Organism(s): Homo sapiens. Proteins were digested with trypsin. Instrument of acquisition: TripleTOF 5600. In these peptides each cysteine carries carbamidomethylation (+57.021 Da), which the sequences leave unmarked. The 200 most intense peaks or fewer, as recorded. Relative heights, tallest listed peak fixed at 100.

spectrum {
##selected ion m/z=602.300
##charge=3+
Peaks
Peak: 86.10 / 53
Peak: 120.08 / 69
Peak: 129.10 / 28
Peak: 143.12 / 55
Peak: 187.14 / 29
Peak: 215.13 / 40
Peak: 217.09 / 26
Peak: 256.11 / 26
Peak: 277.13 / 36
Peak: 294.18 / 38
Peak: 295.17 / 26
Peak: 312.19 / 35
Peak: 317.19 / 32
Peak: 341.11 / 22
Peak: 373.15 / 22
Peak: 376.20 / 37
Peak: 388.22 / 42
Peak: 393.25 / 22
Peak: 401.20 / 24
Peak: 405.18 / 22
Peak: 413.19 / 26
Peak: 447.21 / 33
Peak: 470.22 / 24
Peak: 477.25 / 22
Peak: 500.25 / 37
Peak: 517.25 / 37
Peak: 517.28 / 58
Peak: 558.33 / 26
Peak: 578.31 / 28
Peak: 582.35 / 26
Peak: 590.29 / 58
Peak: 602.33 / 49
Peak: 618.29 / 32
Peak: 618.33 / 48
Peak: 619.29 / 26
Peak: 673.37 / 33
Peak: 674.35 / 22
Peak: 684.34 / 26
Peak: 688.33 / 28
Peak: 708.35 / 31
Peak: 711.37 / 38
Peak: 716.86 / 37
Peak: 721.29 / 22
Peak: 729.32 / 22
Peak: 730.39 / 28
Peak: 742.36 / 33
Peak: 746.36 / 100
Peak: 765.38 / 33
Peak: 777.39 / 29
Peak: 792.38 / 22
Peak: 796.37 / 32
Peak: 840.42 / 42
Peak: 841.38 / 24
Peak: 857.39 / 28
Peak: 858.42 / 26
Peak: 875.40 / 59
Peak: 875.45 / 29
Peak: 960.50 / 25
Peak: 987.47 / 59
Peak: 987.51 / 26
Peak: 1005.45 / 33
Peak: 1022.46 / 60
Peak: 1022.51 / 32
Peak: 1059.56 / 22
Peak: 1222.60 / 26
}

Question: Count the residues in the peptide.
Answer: 17 residues long.

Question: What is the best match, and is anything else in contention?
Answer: GISDPLTVFEQTEAAAR 99%

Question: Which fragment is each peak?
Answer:
y3: 317.19
y4: 388.22
y5: 517.28
y6: 618.33
y7: 746.36
y9: 1022.51
y11: 1222.60
b5: 470.22
b10: 1059.56
y5-NH3: 500.25
y9-NH3: 1005.45
y14-H2O²⁺: 765.38
a2: 143.12
int PLT: 312.19
L/I immonium: 86.10
F immonium: 120.08

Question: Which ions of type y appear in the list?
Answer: y3, y4, y5, y6, y7, y9 and y11.

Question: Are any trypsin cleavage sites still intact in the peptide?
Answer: No.

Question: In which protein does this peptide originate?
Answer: Alkyldihydroxyacetonephosphate synthase, peroxisomal (AGPS, O00116), residues 587 to 603.